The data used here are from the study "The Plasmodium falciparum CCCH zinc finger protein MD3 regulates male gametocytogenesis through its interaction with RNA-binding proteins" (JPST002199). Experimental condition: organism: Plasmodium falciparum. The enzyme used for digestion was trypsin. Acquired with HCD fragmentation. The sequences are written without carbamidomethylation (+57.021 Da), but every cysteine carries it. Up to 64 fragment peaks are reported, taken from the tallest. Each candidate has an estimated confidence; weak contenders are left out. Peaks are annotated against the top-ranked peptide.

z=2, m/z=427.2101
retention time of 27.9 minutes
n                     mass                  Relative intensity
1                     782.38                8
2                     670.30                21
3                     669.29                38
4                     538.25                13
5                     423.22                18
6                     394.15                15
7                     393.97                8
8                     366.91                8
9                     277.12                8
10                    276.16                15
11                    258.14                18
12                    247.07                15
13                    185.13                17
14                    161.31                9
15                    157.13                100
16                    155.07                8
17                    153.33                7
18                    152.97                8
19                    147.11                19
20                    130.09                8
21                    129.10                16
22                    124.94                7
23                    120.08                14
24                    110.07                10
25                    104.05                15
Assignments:
ion	m/z
y1	147.11
y2	276.16
y3	423.22
y4	538.25
y5	669.29
y6	782.38
b2	185.13
y1-H2O	129.10
y1-NH3	130.09
y2-H2O	258.14
a2	157.13
MD internal	247.07
FE internal	277.12
MDF internal	394.15
immonium M	104.05
immonium F	120.08
Peptide call: ALMDFEK [confident, 99%]
Modifications: none
Formula: C38H60N8O12S
Precursor error: +0.6 ppm
Matched intensity: 80%
Bonds covered: 6 of 6
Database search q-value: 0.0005
Observed mass: 852.406 Da
Order taken from the database: none